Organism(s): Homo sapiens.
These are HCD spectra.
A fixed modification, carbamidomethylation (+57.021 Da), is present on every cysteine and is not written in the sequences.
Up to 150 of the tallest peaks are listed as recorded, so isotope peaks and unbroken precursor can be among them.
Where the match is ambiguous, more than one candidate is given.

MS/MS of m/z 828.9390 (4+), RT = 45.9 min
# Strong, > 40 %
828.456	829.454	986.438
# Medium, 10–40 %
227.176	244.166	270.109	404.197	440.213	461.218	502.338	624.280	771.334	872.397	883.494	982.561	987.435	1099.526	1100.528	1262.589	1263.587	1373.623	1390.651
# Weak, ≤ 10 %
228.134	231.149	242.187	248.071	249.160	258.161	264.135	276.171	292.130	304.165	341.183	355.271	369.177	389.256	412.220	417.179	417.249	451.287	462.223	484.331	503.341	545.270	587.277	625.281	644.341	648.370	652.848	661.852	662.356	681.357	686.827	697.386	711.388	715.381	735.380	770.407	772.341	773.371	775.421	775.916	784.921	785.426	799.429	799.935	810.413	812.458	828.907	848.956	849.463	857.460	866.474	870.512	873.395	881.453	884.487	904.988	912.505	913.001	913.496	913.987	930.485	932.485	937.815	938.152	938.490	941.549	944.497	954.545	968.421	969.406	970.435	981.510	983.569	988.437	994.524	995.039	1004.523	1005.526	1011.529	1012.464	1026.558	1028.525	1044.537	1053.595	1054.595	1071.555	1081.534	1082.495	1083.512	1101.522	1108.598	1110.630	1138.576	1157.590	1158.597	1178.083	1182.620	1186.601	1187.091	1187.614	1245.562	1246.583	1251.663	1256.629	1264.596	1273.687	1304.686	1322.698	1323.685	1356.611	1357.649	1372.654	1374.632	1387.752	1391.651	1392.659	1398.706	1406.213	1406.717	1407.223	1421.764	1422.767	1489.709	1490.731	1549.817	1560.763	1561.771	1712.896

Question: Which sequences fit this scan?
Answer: IIKFPGDVAPKTDKELAVQYLNTFYGCPK
Conf.: high
Competing matches: none

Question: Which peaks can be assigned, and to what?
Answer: 227.176 is b2, 228.134 is int. VQ, 242.187 is int. IK, 244.166 is y2, 264.135 is int. QY-CO, 270.109 is int. PGD, 276.171 is int. KF, 292.130 is int. QY, 355.271 is b3, 369.177 is int. PGDV, 389.256 is int. IKF, 404.197 is y3, 417.179 is int. FPGD, 440.213 is int. PGDVA, 461.218 is y4, 462.223 is y4 isotope, 484.331 is b4-H2O, 502.338 is b4, 503.341 is b4 isotope, 624.280 is y5, 625.281 is y5 isotope, 686.827 is y11-H2O++, 870.512 is b8, 872.397 is y7, 873.395 is y7 isotope, 937.815 is y25+++, 938.152 is y25+++ isotope, 938.490 is y25+++ 2nd isotope, 941.549 is b9, 968.421 is y8-H2O, 969.406 is y8-NH3, 986.438 is y8, 987.435 is y8 isotope, 988.437 is y8 2nd isotope, 1082.495 is y9-NH3, 1099.526 is y9, 1100.528 is y9 isotope, 1101.522 is y9 2nd isotope, 1178.083 is y20-NH3++, 1186.601 is y20++, 1245.562 is y10-NH3, 1262.589 is y10, 1263.587 is y10 isotope, 1264.596 is y10 2nd isotope, 1372.654 is y11-H2O, 1373.623 is y11-NH3, 1374.632 is y11-NH3 isotope, 1390.651 is y11, 1391.651 is y11 isotope, 1392.659 is y11 2nd isotope, 1406.213 is y25++, 1406.717 is y25++ isotope, 1407.223 is y25++ 2nd isotope, 1489.709 is y12, 1560.763 is y13, 1561.771 is y13 isotope